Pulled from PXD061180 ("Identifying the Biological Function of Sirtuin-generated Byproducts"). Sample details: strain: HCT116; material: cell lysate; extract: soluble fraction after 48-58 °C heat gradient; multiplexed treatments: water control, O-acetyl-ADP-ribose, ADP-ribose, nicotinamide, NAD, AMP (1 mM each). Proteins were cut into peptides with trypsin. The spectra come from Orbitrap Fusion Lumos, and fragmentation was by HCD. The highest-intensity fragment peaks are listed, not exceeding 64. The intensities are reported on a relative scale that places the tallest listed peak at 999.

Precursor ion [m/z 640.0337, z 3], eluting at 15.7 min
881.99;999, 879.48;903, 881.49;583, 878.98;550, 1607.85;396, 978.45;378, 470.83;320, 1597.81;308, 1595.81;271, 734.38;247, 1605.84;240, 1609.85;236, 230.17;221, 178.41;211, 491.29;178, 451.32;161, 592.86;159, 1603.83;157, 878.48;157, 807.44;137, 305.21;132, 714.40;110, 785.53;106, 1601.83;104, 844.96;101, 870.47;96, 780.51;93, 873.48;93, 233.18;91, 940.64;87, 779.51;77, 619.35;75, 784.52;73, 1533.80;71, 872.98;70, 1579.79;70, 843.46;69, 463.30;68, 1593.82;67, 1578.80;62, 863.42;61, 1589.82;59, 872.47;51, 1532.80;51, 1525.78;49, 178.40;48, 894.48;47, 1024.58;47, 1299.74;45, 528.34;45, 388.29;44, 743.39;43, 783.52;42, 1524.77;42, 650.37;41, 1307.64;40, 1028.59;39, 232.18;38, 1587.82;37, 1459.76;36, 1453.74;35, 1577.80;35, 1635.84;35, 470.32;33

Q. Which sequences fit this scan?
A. [+304.2071]-WQDEDGK[+304.2071]K[+304.2071] [0.99]

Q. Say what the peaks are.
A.
451.32: y1
940.64: y3
470.83: y3++
528.34: y4++
592.86: y5++
1299.74: y6
650.37: y6++
714.40: y7++
491.29: b1
619.35: b2
734.38: b3
863.42: b4
978.45: b5
463.30: a1
305.21: whole tag

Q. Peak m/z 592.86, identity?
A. The signal at m/z 592.86 is annotated y5++: the last 5 residues (EDGKK), charge 2+.

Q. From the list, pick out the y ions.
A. y1, y3, y4, y5, y6 and y7.